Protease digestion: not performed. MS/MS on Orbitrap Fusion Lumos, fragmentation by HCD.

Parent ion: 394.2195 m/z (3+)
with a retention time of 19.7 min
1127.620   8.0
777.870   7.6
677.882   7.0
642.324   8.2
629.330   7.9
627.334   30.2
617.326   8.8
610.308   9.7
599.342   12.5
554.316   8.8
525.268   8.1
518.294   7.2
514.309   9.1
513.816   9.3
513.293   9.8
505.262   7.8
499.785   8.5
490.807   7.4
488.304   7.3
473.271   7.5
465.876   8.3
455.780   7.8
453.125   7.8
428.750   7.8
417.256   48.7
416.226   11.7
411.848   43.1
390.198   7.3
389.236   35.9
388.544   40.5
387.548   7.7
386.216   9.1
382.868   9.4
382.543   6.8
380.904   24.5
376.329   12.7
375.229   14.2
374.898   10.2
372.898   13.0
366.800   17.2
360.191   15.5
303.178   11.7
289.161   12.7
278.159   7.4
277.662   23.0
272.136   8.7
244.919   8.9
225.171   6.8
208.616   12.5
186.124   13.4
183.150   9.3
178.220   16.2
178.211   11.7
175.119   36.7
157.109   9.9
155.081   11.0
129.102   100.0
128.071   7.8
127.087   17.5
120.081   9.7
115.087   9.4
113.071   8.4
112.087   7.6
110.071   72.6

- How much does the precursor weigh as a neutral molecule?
  1179.637 Da, where the mass equals 3 times (m/z − 1.00728).

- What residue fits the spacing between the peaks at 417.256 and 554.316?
  A difference of 137.060 is observed; it matches histidine (H), residue mass 137.059.

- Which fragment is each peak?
  110.071 imm H, 112.087 imm R-NH3, 127.087 b2-NH3++, 157.109 y1-H2O, 175.119 y1, 272.136 y2-NH3, 277.662 y4++, 289.161 y2, 388.544 precursor-NH3+++, 417.256 y3, 513.293 b4, 554.316 y4, 599.342 a5, 610.308 b5-NH3, 627.334 b5

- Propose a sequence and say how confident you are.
  RLWGNHKNR (0.99)

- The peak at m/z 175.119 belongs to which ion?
  That's y1 at m/z 175.119, in other words the last residue (R), charge 1+.

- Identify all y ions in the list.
  y1, y2, y3 and y4.